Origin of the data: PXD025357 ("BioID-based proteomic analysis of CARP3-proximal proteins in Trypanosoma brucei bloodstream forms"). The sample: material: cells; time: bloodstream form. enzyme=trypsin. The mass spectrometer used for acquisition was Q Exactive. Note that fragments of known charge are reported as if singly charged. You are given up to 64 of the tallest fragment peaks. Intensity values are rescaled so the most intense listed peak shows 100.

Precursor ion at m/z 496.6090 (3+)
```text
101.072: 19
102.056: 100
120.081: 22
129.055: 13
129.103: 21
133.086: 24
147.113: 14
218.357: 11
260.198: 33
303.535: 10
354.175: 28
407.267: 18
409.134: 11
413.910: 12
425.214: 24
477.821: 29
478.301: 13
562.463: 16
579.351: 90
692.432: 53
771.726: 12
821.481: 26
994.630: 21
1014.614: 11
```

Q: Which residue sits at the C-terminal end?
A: K = lysine.

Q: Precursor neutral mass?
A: That works out to 1486.805 Da: (m/z − 1.00728) × 3.

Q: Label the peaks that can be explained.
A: 147.113 -> y1 +K, 260.198 -> y2 +L, 407.267 -> y3 +F, 478.301 -> y4 +A, 579.351 -> y5 +T, 692.432 -> y6 +L, 821.481 -> y7 +E, 354.175 -> b4, 425.214 -> b5 +A, 129.103 -> y1-18, 101.072 -> Imm-Q, 102.056 -> Imm-E, 120.081 -> Imm-F

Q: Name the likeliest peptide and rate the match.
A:
#1 GPQAALEELTAFLK | confident

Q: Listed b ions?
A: b4 and b5.

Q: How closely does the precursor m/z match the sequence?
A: The error is +1.4 ppm relative to the theoretical m/z of 496.6083.